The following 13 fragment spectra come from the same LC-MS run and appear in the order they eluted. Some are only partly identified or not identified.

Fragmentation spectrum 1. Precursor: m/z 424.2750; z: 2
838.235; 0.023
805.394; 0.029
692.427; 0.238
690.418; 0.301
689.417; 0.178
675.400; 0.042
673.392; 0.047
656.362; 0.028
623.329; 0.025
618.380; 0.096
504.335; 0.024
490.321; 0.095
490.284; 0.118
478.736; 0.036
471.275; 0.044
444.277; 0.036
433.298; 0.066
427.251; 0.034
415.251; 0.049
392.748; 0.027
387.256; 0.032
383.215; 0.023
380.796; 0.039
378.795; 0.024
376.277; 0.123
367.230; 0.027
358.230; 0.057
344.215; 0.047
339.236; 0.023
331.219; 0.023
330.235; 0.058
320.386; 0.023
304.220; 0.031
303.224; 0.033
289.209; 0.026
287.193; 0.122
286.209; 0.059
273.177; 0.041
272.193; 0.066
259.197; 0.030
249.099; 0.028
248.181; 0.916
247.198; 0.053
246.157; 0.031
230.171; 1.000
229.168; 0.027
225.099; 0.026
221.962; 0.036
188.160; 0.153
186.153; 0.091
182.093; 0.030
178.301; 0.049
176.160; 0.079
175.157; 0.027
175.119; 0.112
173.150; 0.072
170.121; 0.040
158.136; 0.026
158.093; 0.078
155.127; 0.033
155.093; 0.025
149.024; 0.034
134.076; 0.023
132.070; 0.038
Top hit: unassigned

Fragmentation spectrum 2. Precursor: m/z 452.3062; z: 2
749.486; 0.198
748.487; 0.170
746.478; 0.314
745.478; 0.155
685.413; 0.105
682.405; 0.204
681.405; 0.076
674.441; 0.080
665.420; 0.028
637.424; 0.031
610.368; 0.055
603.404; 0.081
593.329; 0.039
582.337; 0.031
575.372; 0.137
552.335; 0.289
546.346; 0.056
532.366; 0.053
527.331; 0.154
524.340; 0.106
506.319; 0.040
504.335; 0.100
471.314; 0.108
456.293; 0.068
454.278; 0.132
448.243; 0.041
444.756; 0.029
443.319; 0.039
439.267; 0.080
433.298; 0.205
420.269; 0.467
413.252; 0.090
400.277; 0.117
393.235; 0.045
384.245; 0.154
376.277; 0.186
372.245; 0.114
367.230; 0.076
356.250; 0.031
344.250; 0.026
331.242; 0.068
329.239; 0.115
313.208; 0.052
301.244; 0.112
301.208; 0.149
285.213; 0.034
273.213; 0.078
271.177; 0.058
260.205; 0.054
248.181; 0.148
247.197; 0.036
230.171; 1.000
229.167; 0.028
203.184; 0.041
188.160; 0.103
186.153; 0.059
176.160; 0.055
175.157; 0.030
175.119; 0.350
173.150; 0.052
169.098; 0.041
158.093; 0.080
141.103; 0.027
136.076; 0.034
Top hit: no confident match

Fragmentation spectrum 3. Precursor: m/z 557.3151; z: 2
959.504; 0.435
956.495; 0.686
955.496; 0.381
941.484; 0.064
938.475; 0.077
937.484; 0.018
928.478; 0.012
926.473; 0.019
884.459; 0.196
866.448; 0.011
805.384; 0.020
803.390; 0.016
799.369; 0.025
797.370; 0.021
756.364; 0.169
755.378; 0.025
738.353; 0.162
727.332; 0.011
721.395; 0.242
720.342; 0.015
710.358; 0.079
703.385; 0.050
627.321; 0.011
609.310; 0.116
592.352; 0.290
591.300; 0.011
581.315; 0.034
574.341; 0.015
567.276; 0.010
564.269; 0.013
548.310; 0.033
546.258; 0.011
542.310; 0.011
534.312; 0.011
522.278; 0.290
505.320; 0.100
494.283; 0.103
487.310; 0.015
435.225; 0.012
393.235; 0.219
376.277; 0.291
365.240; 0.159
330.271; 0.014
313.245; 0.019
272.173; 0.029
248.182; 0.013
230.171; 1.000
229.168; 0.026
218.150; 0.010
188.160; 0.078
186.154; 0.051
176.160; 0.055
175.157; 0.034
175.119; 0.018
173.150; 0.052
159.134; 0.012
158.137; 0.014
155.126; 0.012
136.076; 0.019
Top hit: not identified

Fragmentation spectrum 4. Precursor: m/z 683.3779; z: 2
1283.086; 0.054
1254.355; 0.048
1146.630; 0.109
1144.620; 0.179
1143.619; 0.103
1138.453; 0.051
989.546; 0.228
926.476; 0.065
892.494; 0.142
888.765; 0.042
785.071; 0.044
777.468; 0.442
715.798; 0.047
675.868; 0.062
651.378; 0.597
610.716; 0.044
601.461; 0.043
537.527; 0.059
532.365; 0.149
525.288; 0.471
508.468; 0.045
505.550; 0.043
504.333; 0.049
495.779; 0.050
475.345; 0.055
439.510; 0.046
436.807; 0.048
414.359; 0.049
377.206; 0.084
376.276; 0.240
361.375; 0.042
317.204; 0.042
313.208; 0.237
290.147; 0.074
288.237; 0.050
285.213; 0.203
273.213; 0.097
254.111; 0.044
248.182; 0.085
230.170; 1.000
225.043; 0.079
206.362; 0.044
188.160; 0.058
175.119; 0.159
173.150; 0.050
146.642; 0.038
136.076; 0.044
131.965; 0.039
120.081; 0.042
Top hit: not identified

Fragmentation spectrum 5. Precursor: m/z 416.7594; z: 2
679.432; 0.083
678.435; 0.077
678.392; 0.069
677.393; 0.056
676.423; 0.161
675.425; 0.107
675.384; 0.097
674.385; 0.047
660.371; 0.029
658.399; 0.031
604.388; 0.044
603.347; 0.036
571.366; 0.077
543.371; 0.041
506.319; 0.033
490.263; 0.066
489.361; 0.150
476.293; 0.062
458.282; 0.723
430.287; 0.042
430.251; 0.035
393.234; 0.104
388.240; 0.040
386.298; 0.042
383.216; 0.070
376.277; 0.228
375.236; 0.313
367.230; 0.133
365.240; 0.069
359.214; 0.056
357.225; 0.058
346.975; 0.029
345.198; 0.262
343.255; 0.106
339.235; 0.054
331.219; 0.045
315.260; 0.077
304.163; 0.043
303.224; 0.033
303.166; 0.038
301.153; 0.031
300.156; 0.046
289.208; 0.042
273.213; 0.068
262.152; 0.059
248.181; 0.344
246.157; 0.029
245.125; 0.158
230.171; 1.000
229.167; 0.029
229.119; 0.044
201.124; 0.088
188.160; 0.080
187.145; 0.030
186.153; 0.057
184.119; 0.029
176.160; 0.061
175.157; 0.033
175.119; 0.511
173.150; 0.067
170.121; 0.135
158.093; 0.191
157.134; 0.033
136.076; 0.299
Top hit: no peptide assigned

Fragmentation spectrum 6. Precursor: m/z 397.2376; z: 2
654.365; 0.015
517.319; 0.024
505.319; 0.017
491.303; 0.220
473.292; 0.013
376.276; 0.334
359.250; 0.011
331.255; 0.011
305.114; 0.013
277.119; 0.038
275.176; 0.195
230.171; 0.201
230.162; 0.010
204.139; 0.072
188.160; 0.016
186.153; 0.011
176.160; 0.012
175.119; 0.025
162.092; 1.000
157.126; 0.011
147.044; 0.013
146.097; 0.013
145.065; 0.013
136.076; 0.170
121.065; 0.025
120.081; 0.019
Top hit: no reliable match

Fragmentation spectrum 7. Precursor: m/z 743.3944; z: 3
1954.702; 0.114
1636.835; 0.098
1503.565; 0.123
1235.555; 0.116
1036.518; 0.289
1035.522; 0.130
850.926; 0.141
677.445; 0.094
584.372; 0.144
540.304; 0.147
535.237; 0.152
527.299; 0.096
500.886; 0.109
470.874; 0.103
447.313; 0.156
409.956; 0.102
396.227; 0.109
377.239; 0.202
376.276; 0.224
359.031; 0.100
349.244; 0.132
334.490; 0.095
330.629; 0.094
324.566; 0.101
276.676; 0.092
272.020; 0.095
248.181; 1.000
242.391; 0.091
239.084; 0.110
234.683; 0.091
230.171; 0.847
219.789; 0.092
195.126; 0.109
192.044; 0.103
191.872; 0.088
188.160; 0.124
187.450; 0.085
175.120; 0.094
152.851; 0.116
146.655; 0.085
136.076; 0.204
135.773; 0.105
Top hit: unassigned

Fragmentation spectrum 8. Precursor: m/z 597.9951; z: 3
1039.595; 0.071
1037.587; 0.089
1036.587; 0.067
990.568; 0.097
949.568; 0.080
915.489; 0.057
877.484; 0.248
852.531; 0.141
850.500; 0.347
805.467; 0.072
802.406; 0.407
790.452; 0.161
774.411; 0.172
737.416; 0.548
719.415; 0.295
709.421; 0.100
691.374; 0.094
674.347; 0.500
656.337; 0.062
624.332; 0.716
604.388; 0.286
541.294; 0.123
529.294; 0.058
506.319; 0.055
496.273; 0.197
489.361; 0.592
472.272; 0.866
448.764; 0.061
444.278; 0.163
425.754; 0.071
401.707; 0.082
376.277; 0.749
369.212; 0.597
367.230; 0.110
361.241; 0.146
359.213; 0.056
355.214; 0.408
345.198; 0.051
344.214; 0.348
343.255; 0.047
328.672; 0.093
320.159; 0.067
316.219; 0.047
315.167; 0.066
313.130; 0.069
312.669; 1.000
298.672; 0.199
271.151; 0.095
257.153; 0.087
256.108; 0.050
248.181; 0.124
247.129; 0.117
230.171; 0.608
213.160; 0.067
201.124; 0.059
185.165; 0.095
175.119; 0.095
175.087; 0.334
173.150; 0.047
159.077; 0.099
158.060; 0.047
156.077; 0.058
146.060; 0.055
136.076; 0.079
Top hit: not identified

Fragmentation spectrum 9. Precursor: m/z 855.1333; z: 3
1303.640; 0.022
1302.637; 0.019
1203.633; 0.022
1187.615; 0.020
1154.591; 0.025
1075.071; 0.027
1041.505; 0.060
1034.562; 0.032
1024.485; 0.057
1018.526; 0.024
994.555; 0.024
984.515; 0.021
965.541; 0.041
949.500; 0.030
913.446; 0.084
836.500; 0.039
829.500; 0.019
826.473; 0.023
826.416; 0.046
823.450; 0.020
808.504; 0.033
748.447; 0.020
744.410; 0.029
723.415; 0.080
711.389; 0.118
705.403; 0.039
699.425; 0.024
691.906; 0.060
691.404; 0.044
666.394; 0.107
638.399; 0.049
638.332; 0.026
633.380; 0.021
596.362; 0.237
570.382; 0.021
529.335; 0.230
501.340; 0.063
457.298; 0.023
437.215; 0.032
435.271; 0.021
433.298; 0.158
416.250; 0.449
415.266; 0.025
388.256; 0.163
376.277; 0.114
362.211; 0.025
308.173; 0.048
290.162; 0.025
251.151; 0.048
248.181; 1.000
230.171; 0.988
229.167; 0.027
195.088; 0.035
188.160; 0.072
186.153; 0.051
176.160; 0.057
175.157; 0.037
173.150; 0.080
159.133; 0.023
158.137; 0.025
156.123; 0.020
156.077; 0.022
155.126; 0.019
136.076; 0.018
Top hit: no reliable match

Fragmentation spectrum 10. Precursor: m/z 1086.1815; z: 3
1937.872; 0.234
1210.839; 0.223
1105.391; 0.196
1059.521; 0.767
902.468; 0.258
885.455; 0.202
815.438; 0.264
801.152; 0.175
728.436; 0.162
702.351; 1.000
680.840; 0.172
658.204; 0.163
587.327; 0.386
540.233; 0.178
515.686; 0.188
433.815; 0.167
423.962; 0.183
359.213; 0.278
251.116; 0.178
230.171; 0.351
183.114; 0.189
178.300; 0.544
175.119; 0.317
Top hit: (+229.16)-ELDDISLTPDPEPTHEDPNYLM(+15.99)ANER
Est. probability: 0.60
Fragment ions:
m/z 175.119: y1
m/z 230.171: intact tag
m/z 359.213: b1
m/z 587.327: b3
m/z 702.351: b4
m/z 815.438: b5
m/z 902.468: b6
m/z 1059.521: y9-CH4SO

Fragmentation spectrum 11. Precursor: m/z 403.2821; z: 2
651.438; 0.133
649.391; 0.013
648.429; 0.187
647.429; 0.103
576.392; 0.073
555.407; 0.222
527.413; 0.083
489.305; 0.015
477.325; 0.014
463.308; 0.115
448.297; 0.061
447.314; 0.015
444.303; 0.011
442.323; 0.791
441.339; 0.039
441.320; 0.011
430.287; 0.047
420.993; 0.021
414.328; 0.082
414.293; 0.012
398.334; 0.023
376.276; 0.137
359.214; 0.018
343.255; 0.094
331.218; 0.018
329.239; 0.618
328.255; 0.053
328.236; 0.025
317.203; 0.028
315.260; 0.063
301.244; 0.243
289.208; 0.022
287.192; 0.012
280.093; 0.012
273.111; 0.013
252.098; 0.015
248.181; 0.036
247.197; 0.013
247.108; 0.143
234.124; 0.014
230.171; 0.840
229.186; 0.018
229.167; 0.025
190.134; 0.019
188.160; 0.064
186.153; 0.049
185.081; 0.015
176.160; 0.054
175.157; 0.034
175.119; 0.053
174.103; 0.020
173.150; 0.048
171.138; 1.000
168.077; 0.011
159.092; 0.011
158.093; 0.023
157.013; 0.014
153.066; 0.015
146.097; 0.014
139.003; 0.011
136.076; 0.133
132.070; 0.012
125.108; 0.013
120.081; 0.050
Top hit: no reliable match

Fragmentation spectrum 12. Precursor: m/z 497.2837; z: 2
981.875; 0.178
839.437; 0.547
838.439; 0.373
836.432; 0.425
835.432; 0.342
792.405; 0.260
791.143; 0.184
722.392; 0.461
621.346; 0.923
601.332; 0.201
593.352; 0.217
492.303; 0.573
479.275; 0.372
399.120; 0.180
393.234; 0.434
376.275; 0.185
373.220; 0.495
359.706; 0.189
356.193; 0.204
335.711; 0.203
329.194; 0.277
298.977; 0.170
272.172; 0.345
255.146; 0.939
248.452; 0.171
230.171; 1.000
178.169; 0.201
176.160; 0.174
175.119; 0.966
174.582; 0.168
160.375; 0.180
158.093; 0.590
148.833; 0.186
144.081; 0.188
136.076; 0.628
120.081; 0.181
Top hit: (+42.01)-QPQRLGPR
Est. probability: 0.40
Fragment ions:
m/z 158.093: y1-NH3
m/z 175.119: y1
m/z 255.146: y2-NH3
m/z 272.172: y2
m/z 329.194: y3
m/z 722.392: b6

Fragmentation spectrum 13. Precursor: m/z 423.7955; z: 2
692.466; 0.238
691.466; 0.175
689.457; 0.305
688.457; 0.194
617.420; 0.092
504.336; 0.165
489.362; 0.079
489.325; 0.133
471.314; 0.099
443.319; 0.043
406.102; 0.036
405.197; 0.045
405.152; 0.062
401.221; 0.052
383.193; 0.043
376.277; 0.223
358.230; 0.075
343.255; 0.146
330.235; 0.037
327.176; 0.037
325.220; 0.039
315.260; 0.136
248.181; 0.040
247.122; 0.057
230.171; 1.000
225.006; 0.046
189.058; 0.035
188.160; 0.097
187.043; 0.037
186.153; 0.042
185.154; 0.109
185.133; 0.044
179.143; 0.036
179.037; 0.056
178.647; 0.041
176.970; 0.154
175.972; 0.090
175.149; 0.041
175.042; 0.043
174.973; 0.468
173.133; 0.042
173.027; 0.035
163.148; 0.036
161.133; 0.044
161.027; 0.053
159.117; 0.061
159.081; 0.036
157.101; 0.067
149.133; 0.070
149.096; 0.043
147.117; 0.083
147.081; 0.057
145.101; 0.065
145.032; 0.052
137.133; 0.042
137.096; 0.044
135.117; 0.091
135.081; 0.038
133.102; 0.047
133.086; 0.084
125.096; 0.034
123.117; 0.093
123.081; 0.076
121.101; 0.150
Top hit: no peptide assigned

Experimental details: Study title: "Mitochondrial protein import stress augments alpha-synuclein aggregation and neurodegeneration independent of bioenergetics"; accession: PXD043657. Source organism: Mus musculus. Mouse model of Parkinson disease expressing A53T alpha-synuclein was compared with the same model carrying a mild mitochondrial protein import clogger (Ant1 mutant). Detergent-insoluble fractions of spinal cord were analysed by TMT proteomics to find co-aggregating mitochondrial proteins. Sample conditions: material: spinal cord, Triton X-100 insoluble fraction; extract: 0.5% Triton X-100 insoluble fraction. Cleaved with trypsin. MS instrument: Orbitrap Fusion Lumos.